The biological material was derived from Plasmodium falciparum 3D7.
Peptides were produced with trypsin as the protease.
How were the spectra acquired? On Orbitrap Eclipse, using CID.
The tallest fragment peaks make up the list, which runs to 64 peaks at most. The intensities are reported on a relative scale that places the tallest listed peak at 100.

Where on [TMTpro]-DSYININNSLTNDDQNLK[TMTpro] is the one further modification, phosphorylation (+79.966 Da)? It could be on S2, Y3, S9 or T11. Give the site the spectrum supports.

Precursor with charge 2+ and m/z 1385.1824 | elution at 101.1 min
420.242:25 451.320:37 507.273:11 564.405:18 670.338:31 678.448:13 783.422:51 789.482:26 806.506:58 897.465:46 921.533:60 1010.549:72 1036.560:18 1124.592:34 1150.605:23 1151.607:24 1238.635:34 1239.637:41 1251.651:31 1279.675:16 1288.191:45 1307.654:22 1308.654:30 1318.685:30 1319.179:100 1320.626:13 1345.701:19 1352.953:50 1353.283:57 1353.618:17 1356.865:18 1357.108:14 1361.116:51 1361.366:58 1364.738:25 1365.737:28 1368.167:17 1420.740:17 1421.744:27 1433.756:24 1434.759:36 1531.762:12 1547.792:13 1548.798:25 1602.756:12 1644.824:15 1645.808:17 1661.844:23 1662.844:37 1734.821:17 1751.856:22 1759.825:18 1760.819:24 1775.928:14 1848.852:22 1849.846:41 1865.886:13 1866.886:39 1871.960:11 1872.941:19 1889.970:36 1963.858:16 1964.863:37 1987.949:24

The residue carrying it is S9: [TMTpro]-DSYININNS[Phospho]LTNDDQNLK[TMTpro]. Looking at y8 at 1251.651 and y9 at 1364.738, the match is with S9, not with T11. The ion evidence from b5 at 897.465, b7 at 1124.592 and b8 at 1238.635 matches a modified S9 and not a modification on Y3. Localization to S9 is in line with b5 at 897.465, b7 at 1124.592 and b8 at 1238.635; localization to S2 is not.

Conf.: almost certain
Identified fragments:
  1010.549 b6
  921.533 y5
  806.506 y4
  783.422 b4
  897.465 b5
  1849.846 b13 isotope
  1239.637 b8 isotope
  451.320 y1
  1662.844 y12-H3PO4 isotope
  1434.759 y10-H3PO4 isotope
  1238.635 b8
  1124.592 b7
  670.338 b3
  1251.651 y8
  1308.654 b9-H3PO4 isotope
  1365.737 y9 isotope
  1421.744 b10-H3PO4 isotope
  789.482 y4-NH3
  420.242 b1
  1364.738 y9
  1433.756 y10-H3PO4
  1760.819 y12 isotope
  1151.607 y7 isotope
  1661.844 y12-H3PO4
  1150.605 y7
  1307.654 b9-H3PO4
  1848.852 b13
  564.405 y2
  1036.560 y6
  1759.825 y12
  1420.740 b10-H3PO4
  1963.858 b14
  1547.792 y11-H3PO4
  678.448 y3
  1865.886 b14-H3PO4
  507.273 b2